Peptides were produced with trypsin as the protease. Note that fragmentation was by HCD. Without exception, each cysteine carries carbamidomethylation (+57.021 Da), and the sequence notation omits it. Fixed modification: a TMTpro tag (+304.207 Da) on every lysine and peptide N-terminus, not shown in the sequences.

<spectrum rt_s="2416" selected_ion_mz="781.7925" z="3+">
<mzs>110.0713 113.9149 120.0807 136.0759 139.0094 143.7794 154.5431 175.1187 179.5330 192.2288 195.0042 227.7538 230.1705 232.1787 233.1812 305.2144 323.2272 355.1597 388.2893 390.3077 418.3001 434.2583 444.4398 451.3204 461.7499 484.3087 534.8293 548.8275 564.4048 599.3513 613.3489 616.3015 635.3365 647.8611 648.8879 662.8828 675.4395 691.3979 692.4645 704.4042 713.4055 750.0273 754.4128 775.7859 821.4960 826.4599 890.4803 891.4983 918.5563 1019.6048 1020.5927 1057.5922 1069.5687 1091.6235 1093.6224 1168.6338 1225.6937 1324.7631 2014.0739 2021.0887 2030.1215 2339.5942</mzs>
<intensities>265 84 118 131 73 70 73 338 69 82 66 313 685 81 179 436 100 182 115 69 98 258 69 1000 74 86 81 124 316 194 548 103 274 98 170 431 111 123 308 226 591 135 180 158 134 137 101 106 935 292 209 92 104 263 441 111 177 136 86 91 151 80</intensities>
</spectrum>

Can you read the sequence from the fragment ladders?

Precursor m/z = 781.7925, charge = 3+, neutral mass = 2342.356 Da.

y fragments, read from the C-terminus, starting with one water and one proton (19.018):
y1 451.3204: +432.3026 = K(+304.21)
y2 564.4048: +113.0844 = L/I
y3 692.4645: +128.0597 = Q
y4 821.4960: +129.0315 = E
y5 918.5563: +97.0603 = P
y6 1019.6048: +101.0485 = T
From: last y ion; to: whole peptide (MH+); difference: 1323.76 = an open gap

Start at 1.007 (a proton) and follow the b series from the N-terminus:
b1 434.2583: +433.2510 = E with the terminal +304.21
b? 1225.6937: +791.4354 = an open gap
b? 1324.7631: +99.0694 = V

Reading, N- to C-terminus: E{791.4354}VTPEQLK (unresolved stretches are given as masses). L stands for leucine or isoleucine, which have the same mass.

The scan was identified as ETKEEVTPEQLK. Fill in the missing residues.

Gap 791.4354 -> TK(+304.21)EE (791.435)
The whole peptide comes to 2342.351 Da, against 2342.356 measured.

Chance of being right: 0.99
Fragment assignments:
305.2144 → cleaved tag
355.1597 → internal PEQ
434.2583 → b1
451.3204 → y1
484.3087 → b3²⁺
548.8275 → b4²⁺
564.4048 → y2
613.3489 → b5²⁺
662.8828 → b6²⁺
675.4395 → y3-NH3
691.3979 → internal KEE
692.4645 → y3
704.4042 → b7-H2O²⁺
713.4055 → b7²⁺
775.7859 → p-H2O³⁺
821.4960 → y4
826.4599 → b9²⁺
890.4803 → b10²⁺
918.5563 → y5
1019.6048 → y6
1225.6937 → b5
1324.7631 → b6